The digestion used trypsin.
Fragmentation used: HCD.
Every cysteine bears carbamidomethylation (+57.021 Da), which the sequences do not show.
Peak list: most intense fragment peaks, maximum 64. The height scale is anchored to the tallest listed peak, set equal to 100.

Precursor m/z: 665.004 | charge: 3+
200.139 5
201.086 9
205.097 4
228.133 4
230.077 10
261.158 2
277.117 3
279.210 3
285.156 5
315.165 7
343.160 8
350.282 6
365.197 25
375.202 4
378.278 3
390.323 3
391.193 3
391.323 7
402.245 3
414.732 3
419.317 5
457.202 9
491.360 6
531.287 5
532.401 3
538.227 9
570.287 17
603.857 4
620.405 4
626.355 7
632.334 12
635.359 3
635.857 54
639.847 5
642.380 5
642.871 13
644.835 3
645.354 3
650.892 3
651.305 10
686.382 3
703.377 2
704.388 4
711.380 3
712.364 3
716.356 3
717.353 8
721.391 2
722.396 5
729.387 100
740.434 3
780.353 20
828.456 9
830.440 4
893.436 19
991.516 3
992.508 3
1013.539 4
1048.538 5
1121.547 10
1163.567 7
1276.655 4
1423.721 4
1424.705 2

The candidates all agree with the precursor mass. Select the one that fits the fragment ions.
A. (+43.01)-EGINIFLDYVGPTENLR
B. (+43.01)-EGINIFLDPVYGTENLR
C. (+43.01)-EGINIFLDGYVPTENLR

The peptide is (+43.01)-EGINIFLDGYVPTENLR (C). Number of matched b and y ions: 16 for A, 14 for B and 19 for C.

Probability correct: 0.99
Fragment assignments: 200.139 (int. IN-CO), 228.133 (int. IN), 230.077 (b2), 261.158 (int. IF), 285.156 (int. GIN), 315.165 (a3), 343.160 (b3), 365.197 (y6++), 375.202 (int. NIF), 402.245 (y3), 414.732 (y7++), 457.202 (b4), 531.287 (y4), 570.287 (b5), 632.334 (y5), 711.380 (y6-H2O), 712.364 (y12++), 717.353 (b6), 729.387 (y6), 828.456 (y7), 830.440 (b7), 991.516 (y8), 1048.538 (y9), 1163.567 (y10), 1276.655 (y11), 1423.721 (y12)